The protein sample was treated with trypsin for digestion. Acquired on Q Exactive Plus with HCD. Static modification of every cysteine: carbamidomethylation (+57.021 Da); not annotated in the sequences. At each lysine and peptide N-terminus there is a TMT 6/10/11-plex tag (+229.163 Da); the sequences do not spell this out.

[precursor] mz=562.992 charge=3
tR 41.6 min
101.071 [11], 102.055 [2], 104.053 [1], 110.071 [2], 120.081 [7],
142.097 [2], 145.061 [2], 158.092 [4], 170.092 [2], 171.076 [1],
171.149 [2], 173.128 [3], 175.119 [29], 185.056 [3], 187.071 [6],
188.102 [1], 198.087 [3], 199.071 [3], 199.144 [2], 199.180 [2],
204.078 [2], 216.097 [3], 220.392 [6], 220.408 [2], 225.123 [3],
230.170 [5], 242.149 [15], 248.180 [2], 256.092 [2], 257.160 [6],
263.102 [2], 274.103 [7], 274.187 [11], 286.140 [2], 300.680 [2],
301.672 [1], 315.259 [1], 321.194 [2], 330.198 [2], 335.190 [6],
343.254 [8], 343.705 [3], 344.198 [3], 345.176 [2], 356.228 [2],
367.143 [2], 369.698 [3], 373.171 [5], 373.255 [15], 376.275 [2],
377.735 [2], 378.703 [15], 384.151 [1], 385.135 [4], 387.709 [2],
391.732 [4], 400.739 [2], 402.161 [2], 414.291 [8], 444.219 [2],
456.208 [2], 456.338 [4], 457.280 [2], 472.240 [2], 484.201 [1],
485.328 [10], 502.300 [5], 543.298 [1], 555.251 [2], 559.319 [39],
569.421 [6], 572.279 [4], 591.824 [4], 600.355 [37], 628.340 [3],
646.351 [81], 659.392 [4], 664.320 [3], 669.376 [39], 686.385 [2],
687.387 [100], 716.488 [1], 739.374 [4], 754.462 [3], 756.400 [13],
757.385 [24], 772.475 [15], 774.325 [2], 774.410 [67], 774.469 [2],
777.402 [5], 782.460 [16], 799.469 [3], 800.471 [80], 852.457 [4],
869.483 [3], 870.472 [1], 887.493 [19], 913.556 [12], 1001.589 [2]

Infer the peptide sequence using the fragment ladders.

The 3+ precursor at m/z 562.992 corresponds to a neutral mass of 1685.954 Da.

y series, reading in from the C-terminus, initial value water plus a proton (19.018):
y1 175.119: +156.101 = R
y2 274.187: +99.068 = V
y3 373.255: +99.068 = V
y4 502.300: +129.045 = E
y5 559.319: +57.019 = G
y6 646.351: +87.032 = S
y7 774.410: +128.059 = Q
y8 887.493: +113.083 = L/I
From the final y ion to the whole peptide (MH+): 799.47 = a gap, left open

b ladder, starting at 1.007 for a proton, read from the N-terminus:
b1 343.254: +342.247 = L/I with the terminal +229.16
b2 414.291: +71.037 = A
b3 485.328: +71.037 = A
b4 600.355: +115.027 = D
b5 687.387: +87.032 = S
b6 800.471: +113.084 = L/I
b7 913.556: +113.085 = L/I

Peptide match LAADSLLQSGEVVR; calc. mass 1685.951 Da. The ladders do not distinguish L from I.

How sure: 99%
Peaks accounted for: 175.119 y1+ | 274.187 y2+ | 373.255 y3+ | 502.300 y4+ | 559.319 y5+ | 646.351 y6+ | 774.410 y7+ | 387.709 y7++ | 887.493 y8+ | 343.254 b1+ | 414.291 b2+ | 485.328 b3+ | 600.355 b4+ | 687.387 b5+ | 800.471 b6+ | 913.556 b7+ | 158.092 y1-NH3+ | 257.160 y2-NH3+ | 356.228 y3-NH3+ | 628.340 y6-H2O+ | 756.400 y7-H2O+ | 757.385 y7-NH3+ | 378.703 y7-H2O++ | 869.483 y8-H2O+ | 870.472 y8-NH3+ | 669.376 b5-H2O+ | 782.460 b6-H2O+ | 315.259 a1+ | 659.392 a5+ | 772.475 a6+ | 145.061 int. SG | 171.149 int. VV-CO | 187.071 int. AD | 188.102 int. QS-CO | 198.087 int. QS-H2O | 199.144 int. VV | 216.097 int. QS | 242.149 int. LQ | 256.092 int. ADS-H2O | 274.103 int. ADS | 286.140 int. GEV | 373.171 int. SGEV | 402.161 int. QSGE | 101.071 Imm-Q | 102.055 Imm-E | 230.170 intact tag